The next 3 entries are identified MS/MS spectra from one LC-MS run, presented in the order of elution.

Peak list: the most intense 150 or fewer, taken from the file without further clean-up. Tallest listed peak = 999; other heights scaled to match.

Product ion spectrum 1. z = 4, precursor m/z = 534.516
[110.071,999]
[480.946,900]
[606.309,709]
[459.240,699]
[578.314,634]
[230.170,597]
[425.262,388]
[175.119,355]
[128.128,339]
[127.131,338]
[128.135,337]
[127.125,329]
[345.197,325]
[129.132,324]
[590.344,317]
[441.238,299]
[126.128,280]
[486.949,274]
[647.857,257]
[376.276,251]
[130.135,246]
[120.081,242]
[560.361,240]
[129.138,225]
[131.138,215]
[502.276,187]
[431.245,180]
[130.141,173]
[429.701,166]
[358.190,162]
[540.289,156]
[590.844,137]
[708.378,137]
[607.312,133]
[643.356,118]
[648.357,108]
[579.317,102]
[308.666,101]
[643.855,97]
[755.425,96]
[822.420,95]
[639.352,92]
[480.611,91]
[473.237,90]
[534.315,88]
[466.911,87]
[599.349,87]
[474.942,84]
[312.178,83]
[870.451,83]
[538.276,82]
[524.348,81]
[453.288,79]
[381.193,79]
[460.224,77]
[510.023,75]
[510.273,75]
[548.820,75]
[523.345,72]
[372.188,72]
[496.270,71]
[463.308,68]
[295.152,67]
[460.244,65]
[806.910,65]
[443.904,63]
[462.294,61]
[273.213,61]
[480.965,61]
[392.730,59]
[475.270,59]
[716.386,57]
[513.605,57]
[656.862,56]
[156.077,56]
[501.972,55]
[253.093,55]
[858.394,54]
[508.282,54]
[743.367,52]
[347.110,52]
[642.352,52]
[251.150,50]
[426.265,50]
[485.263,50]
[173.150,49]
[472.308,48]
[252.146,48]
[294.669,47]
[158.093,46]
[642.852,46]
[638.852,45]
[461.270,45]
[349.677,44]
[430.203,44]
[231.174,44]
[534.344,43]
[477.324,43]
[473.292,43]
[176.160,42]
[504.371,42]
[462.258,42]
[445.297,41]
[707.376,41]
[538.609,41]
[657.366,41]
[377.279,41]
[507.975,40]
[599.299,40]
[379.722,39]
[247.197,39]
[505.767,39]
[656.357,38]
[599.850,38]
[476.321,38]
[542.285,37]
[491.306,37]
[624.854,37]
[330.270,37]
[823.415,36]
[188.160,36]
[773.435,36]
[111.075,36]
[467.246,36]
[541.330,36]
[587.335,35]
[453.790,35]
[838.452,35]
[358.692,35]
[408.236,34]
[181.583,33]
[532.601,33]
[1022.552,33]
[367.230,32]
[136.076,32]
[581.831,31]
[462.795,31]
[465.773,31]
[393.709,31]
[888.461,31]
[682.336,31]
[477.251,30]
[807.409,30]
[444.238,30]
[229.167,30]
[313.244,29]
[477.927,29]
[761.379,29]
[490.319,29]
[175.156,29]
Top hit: [TMT6plex]-DNFHN[Deamidated]K[TMT6plex]NS[Phospho]VDLHR
Estimated probability: 0.90
Calculated monoisotopic mass: 2134.0363 Da
Protein match: Ubiquitin-like protein, putative (PF3D7_0922100, Q8I2T2)
Residues: 350-362
Fragment annotation:
110.071: imm(H)
111.075: imm(H) 13C
120.081: imm(F)
126.128: reporter ion
127.125: reporter ion
127.131: reporter ion
128.128: reporter ion
128.135: reporter ion
129.132: reporter ion
129.138: reporter ion
130.135: reporter ion
130.141: reporter ion
131.138: reporter ion
158.093: y1-NH3
175.119: y1
230.170: whole tag
231.174: whole tag 13C
251.150: internal LH
253.093: internal HN[Deamidated]
295.152: y2-NH3
312.178: y2
345.197: b1
372.188: b4 2+
408.236: y3-NH3
425.262: y3
426.265: y3 13C
429.701: b5 2+
430.203: b5 2+ 13C
431.245: a2
443.904: b7 3+
444.238: b7 3+ 13C
445.297: internal N[Deamidated]K[TMT6plex]-CO
459.240: b2
460.244: b2 13C
472.308: internal K[TMT6plex]N
473.292: internal N[Deamidated]K[TMT6plex]
510.023: precursor-H3PO4 4+
510.273: precursor-H3PO4 4+ 13C
540.289: y4
578.314: a3
579.317: a3 13C
587.335: internal N[Deamidated]K[TMT6plex]N
590.344: y8-H3PO4 2+
590.844: y8-H3PO4 2+ 13C
606.309: b3
607.312: b3 13C
639.352: y5
647.857: y9-H3PO4 2+
648.357: y9-H3PO4 2+ 13C
708.378: y6-H3PO4
716.386: y10-H3PO4 2+
743.367: b4
806.910: b10-H3PO4 2+
807.409: b10-H3PO4 2+ 13C
822.420: y7-H3PO4
858.394: b5

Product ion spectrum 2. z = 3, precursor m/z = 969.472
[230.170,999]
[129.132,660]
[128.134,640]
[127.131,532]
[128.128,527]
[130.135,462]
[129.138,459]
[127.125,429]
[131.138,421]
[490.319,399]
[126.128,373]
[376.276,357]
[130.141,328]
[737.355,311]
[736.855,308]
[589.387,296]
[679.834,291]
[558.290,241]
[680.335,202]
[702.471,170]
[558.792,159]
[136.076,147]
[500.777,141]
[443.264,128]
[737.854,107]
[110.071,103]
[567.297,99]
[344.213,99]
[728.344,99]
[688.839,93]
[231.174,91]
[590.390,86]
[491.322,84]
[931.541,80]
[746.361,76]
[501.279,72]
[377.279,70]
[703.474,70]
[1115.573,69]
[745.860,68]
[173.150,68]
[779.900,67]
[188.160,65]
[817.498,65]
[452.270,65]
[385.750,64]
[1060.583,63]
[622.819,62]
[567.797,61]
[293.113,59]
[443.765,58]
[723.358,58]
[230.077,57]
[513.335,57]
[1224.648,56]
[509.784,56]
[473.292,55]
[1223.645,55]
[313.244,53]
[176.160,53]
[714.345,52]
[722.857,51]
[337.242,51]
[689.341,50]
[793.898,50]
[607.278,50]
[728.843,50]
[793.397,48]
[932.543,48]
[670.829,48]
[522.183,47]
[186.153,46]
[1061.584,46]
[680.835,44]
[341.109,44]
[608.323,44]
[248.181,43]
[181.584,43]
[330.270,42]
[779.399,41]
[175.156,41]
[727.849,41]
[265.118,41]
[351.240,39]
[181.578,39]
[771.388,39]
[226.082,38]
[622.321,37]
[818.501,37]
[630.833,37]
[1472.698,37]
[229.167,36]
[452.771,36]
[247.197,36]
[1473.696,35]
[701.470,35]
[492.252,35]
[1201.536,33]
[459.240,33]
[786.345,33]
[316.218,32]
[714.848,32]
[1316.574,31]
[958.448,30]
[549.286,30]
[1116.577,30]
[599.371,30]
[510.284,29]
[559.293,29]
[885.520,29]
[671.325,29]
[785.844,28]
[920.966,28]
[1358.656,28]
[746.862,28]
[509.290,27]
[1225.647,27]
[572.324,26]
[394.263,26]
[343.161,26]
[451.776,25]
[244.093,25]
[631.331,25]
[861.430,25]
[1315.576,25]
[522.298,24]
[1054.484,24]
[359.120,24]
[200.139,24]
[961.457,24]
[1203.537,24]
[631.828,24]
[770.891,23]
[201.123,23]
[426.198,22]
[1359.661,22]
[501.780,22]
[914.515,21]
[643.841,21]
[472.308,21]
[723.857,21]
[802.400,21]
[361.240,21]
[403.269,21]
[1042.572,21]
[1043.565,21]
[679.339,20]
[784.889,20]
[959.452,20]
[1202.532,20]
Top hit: [TMT6plex]-NK[TMT6plex]S[Phospho]DDDQN[Deamidated]NIYENDIVNK[TMT6plex]
Estimated probability: 0.85
Other contenders: [TMT6plex]-NK[TMT6plex]S[Phospho]DDDQ[Deamidated]NNIYENDIVNK[TMT6plex] [0.05]
Calculated monoisotopic mass: 2905.3951 Da
Protein match: Pinin/SDK/MemA domain-containing protein, putative (PF3D7_1314700, Q8IEG8)
Residues: 256-273
Fragment annotation (top candidate):
126.128: reporter ion
127.125: reporter ion
127.131: reporter ion
128.128: reporter ion
128.134: reporter ion
129.132: reporter ion
129.138: reporter ion
130.135: reporter ion
130.141: reporter ion
131.138: reporter ion
136.076: imm(Y)
230.077: internal N[Deamidated]N
230.170: whole tag
231.174: whole tag 13C
244.093: internal DQ
265.118: internal YE-CO
293.113: internal YE
316.218: a1
343.161: internal N[Deamidated]NI
344.213: b1
351.240: b2 2+
359.120: internal DDQ
376.276: y1
377.279: y1 13C
385.750: b3-H3PO4 2+
443.264: b4-H3PO4 2+
443.765: b4-H3PO4 2+ 13C
472.308: y2-H2O
473.292: y2-NH3
490.319: y2
491.322: y2 13C
492.252: b4 2+
500.777: b5-H3PO4 2+
501.279: b5-H3PO4 2+ 13C
501.780: b5-H3PO4 2+ 13C2
522.183: internal YEND
558.290: b6-H3PO4 2+
558.792: b6-H3PO4 2+ 13C
559.293: b6-H3PO4 2+ 13C2
589.387: y3
590.390: y3 13C
607.278: b6 2+
622.321: b7-H3PO4 2+
679.834: b8-H3PO4 2+
680.335: b8-H3PO4 2+ 13C
680.835: b8-H3PO4 2+ 13C2
701.470: b2
702.471: y4
703.474: y4 13C
736.855: b9-H3PO4 2+
737.355: b9-H3PO4 2+ 13C
737.854: b9-H3PO4 2+ 13C2
785.844: b9 2+
786.345: b9 2+ 13C
793.397: b10-H3PO4 2+
793.898: b10-H3PO4 2+ 13C
817.498: y5
818.501: y5 13C
885.520: b4-H3PO4
914.515: y6-NH3
931.541: y6
932.543: y6 13C
1042.572: y7-H2O
1043.565: y7-NH3
1054.484: y16-H3PO4 2+
1060.583: y7
1061.584: y7 13C
1115.573: b6-H3PO4
1116.577: b6-H3PO4 13C
1223.645: y8
1224.648: y8 13C
1225.647: y8 13C2
1358.656: b8-H3PO4
1359.661: b8-H3PO4 13C
1472.698: b9-H3PO4
1473.696: b9-H3PO4 13C

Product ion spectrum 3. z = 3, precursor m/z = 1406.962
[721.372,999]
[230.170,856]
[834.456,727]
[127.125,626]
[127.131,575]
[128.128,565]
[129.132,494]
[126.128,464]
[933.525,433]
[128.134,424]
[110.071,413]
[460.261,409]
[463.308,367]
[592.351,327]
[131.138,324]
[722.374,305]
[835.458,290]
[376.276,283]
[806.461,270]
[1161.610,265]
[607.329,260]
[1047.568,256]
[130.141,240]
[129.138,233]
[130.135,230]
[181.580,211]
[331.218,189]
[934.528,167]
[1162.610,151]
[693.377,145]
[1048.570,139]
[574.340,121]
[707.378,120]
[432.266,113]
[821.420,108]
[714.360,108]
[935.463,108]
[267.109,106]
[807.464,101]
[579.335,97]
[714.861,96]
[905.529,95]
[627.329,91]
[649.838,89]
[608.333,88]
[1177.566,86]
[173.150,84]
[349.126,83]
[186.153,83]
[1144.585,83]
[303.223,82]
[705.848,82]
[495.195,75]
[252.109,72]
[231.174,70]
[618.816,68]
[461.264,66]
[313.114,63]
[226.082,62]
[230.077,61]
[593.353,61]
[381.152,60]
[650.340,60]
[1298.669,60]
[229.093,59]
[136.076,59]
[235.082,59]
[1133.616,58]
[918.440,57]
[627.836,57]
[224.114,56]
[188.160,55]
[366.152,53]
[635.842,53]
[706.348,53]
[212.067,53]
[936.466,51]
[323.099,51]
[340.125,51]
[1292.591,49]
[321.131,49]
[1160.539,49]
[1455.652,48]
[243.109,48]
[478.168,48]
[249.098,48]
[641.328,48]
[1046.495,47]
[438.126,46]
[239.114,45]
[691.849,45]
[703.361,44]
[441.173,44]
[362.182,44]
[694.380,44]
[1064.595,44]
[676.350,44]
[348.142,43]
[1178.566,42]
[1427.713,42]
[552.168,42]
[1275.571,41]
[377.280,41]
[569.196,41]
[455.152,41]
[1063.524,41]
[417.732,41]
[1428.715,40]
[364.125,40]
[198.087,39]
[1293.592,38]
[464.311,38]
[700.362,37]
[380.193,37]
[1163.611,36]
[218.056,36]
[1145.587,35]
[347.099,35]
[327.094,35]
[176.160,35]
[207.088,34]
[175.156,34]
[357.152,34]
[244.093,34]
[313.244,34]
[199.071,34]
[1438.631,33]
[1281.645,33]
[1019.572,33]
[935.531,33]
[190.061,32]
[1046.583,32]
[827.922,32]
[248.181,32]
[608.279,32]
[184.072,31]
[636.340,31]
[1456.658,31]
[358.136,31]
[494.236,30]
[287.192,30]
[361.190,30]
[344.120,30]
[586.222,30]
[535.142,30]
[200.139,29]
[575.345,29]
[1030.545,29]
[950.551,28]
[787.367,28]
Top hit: [TMT6plex]-TEFNLVNNHEINT[Phospho]DQNDNNQVYDNQNNDESK[TMT6plex] selected as M+1
Estimated probability: 0.85
Calculated monoisotopic mass: 4216.8613 Da
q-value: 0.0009
Protein match: Zinc finger protein, putative (PF3D7_1433400, Q8ILC9)
Residues: 5184-5214
Fragment annotation:
110.071: imm(H)
126.128: reporter ion
127.125: reporter ion
127.131: reporter ion
128.128: reporter ion
128.134: reporter ion
129.132: reporter ion
129.138: reporter ion
130.135: reporter ion
130.141: reporter ion
131.138: reporter ion
136.076: imm(Y)
224.114: internal NH-CO
229.093: internal NN
230.077: internal ND
230.170: whole tag
231.174: whole tag 13C
239.114: internal HE-CO
243.109: internal QN
244.093: internal DQ
249.098: internal HE-H2O
252.109: internal NH
267.109: internal HE
303.223: a1
331.218: b1
344.120: internal NDN
357.152: internal NNQ
358.136: internal DQN
362.182: internal HEI-H2O
366.152: internal NNH
376.276: y1
377.280: y1 13C
380.193: internal HEI
381.152: internal NHE
432.266: a2
460.261: b2
461.264: b2 13C
463.308: y2
464.311: y2 13C
494.236: internal NHEI
495.195: internal NNHE
574.340: y3-H2O
575.345: y3-H2O 13C
579.335: a3
592.351: y3
593.353: y3 13C
607.329: b3
608.333: b3 13C
641.328: b9-NH3 2+
649.838: b9 2+
650.340: b9 2+ 13C
693.377: a4
694.380: a4 13C
703.361: b4-H2O
705.848: b10-NH3 2+
706.348: b10-NH3 2+ 13C
707.378: y4
714.360: b10 2+
714.861: b10 2+ 13C
721.372: b4
722.374: b4 13C
806.461: a5
807.464: a5 13C
821.420: y5
827.922: b12 2+
834.456: b5
835.458: b5 13C
905.529: a6
933.525: b6
934.528: b6 13C
935.463: y6
935.531: b6 13C2
936.466: y6 13C
1019.572: a7
1030.545: b7-NH3
1046.495: y7-NH3
1047.568: b7
1048.570: b7 13C
1063.524: y7
1133.616: a8
1144.585: b8-NH3
1145.587: b8-NH3 13C
1160.539: y8-NH3
1161.610: b8
1162.610: b8 13C
1163.611: b8 13C2
1177.566: y8
1178.566: y8 13C
1275.571: y9-NH3
1281.645: b9-NH3
1292.591: y9
1293.592: y9 13C
1298.669: b9
1427.713: b10
1428.715: b10 13C
1438.631: y10-NH3
1455.652: y10
1456.658: y10 13C

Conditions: Species of origin: Plasmodium falciparum 3D7. Sample conditions: strain: 3D7 DiCre PP7-HA:loxP; material: schizonts (saponin-lysed parasite pellet); medium: RPMI 1640 with Albumax II in human erythrocytes; extract: SMOAC phosphopeptide enrichment, basic reversed-phase fractionation; tmt channels: vehicle (DMSO) vs rapamycin-induced PP7 disruption, 5 each; fraction: fraction 4. The proteins underwent trypsin digestion. Instrument: Orbitrap Eclipse, HCD.